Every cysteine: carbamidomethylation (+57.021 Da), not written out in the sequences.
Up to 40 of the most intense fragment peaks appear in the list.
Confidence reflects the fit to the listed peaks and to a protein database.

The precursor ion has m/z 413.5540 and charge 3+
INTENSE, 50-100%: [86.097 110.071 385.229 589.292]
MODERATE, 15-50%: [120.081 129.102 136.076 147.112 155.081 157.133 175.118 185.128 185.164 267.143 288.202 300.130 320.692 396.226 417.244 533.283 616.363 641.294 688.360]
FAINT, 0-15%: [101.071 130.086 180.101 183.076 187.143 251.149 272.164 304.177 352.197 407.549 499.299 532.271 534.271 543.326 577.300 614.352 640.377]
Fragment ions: {"175.118": "y1 +R", "288.202": "y2 +I", "417.244": "y3 +E", "532.271": "y4 +D", "589.292": "y5 +G", "688.360": "y6 +V", "183.076": "b2-17", "396.226": "b4-18", "533.283": "b5-18", "267.143": "b5-18^2+", "101.071": "a1", "407.549": "precursor-18^3+", "251.149": "LH internal", "352.197": "TLH internal", "86.097": "Imm-L/I", "110.071": "Imm-H"}
Rank 1: QATLHVGDEIR, probability 0.99
Modifications: none | Chemical formula: C52H87N17O18 | Monoisotopic mass: 1237.6415 Da | Mass error: -1.1 ppm | Intensity explained: 48% | Bond coverage: 6 of 10

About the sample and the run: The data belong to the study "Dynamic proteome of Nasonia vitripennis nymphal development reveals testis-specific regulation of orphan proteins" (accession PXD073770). Sample origin: Nasonia vitripennis. Proteolytic enzyme: trypsin. Tandem mass spectra were obtained on Q Exactive HF.